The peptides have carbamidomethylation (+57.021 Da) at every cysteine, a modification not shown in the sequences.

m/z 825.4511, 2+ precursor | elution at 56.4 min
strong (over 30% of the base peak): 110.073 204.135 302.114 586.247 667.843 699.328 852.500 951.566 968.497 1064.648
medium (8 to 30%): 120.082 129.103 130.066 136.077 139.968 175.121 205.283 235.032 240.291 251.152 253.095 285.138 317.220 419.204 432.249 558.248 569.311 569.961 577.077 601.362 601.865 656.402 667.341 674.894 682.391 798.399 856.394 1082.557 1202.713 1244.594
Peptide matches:
1. DWFHLVGLLHDLGK, almost certain
Elemental formula: C79H116N20O19
Theoretical neutral mass: 1648.8726 Da
Share of listed intensity explained: 78%
Bonds covered: 10 of 13
Species: Homo sapiens
Order not fixed by the main ion series: D1-W2, G7-L8, G13-K14
Peak assignments: 204.14 y(2) +GK | 317.22 y(3) +L | 432.25 y(4) +D | 569.31 y(5) +H | 682.39 y(6) +L | 852.50 y(8) +GL | 951.57 y(9) +V | 1064.65 y(10) +L | 601.36 y(11)(2+) +H | 674.89 y(12)(2+) +F | 302.11 b(2) +DW | 586.25 b(4) +FH | 699.33 b(5) +L | 798.40 b(6) +V | 968.50 b(8) +GL | 667.34 b(11)(2+) +LHD | 129.10 y(1)-H2O | 419.20 b(7)-H2O(2+) | 558.25 a(4) | 251.15 int(HL) | 253.10 int(HD) | 285.14 int(FH) | 110.07 imm. H | 120.08 imm. F | 601.87 y(11)(2+) iso1

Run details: Source species: Homo sapiens. The peptides come from proteins digested with trypsin. The peptide ions were fragmented by HCD.